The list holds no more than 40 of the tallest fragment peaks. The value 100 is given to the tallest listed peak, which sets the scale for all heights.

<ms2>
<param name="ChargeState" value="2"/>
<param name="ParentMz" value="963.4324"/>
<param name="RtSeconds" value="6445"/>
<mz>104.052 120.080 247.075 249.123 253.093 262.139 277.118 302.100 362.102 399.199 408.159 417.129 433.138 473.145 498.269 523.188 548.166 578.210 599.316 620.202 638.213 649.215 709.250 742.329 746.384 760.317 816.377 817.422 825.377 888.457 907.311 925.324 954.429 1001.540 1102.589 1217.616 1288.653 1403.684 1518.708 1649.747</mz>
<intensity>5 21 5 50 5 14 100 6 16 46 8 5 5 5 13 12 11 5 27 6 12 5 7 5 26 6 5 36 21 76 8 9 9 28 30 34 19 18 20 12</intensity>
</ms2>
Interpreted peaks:
mz,ion
262.139,y2
399.199,y3
498.269,y4
599.316,y5
746.384,y6
817.422,y7
888.457,y8
1001.540,y9
1102.589,y10
1217.616,y11
1288.653,y12
1403.684,y13
1518.708,y14
1649.747,y15
825.377,y15 2+
277.118,b2
408.159,b3
523.188,b4
638.213,b5
709.250,b6
925.324,b8
816.377,y15-H2O 2+
620.202,b5-H2O
907.311,b8-H2O
249.123,a2
954.429,precursor-H2O 2+
247.075,int. MD
253.093,int. HD
302.100,int. DDA
362.102,int. MDD
433.138,int. MDDA
104.052,M immonium
120.080,F immonium
Proposed sequence: FEMDDADTIAAFTVHDK - 99%
PTMs: none; Calculated mass: 1924.8513 Da; Error: -0.5 ppm; Intensity explained: 95%; Protein match: Oncosphere protein (HPBE_LOCUS290, A0A183F2E3); Residues: 52-68; Neutral mass: 1924.850 Da

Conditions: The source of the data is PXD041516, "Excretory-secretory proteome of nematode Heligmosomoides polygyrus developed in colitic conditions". Sampled organism(s): Heligmosomoides polygyrus bakeri. The sample: material: excretory-secretory products; time: L4 stage (6 days post infection). Proteolysis: trypsin. Note that the instrument was LTQ Orbitrap Elite.